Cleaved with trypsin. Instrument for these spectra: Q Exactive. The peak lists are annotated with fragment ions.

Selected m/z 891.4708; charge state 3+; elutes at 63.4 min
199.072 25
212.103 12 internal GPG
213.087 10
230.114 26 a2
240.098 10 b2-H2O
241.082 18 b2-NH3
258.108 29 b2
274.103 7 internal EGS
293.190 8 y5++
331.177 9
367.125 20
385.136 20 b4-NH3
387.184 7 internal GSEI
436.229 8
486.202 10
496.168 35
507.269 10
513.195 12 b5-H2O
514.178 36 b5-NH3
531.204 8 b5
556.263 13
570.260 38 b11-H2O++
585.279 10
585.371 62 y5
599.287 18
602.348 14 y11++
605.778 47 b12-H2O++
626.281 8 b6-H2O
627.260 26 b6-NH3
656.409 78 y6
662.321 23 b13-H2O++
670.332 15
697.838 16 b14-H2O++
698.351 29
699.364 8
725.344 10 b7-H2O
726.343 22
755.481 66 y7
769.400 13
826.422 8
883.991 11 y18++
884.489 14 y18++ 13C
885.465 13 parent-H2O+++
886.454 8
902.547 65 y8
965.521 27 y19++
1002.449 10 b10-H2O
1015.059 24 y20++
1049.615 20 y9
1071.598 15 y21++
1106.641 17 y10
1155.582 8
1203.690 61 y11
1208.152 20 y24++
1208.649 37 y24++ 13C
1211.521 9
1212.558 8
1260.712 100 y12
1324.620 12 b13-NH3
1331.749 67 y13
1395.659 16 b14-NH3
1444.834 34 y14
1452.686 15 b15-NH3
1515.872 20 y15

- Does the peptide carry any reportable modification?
  No modifications to list.

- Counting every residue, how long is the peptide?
  26 amino acid residues.

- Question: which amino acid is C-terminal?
  Arginine (R).

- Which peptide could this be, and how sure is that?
  QEGSEIVYGGHALAGPGFFVAPTVIR (99%)